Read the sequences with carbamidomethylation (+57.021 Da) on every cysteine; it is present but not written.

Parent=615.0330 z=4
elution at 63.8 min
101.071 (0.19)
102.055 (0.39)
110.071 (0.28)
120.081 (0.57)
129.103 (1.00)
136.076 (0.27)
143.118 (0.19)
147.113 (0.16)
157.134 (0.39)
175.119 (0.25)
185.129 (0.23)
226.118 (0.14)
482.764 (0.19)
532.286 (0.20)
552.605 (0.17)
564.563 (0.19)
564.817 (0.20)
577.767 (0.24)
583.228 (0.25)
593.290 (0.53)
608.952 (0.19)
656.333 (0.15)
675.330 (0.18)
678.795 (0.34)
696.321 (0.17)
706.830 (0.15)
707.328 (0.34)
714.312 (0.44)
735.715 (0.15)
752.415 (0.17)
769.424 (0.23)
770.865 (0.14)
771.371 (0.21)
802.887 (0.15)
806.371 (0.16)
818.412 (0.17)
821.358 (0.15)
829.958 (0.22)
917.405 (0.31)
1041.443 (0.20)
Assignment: TSDAKDPMAIASDLGYDENCKR - 90%
Mods: only the fixed ones | Theoretical neutral mass: 2456.0948 Da | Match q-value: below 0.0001 | Residues whose order the peaks leave open: T1-M8, S12-D13, G15-Y16, D17-K21
Peaks accounted for:
mz,ion
102.055,immonium E
136.076,immonium Y
175.119,y1
577.767,y9 2+
678.795,y11 2+
714.312,y12 2+
770.865,y13 2+
771.371,y13 2+ 13C
806.371,y14 2+
821.358,y6
917.405,b9
1041.443,y8

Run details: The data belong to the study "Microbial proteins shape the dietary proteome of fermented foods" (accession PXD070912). Proteolysis was carried out with trypsin. For these measurements the instrument was Orbitrap Exploris 480 and fragmentation was done by HCD.